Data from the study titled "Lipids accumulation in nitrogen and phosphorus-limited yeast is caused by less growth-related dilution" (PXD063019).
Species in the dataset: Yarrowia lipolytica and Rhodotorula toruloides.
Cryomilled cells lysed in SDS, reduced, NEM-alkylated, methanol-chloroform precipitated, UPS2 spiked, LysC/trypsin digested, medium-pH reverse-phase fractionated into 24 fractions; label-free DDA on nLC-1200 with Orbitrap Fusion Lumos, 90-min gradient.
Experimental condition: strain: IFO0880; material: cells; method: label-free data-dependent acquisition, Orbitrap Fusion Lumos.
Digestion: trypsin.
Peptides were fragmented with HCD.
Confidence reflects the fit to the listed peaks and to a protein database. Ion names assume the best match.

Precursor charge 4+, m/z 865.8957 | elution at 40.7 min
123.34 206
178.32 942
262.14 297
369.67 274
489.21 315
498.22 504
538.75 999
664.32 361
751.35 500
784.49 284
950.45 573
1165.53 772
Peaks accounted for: y2 = 262.14, b10-H2O++ = 489.21, b10++ = 498.22, b11-H2O++ = 538.75, y6 = 664.32, y7 = 751.35, y9 = 950.45, b12 = 1165.53
Call: SHHGPSASFSVAPSAGAGQM[Oxidation]ASGNSTLAQSSSVEDK
ID confidence: 60%
Could also be: none
Observed mass: 3459.554 Da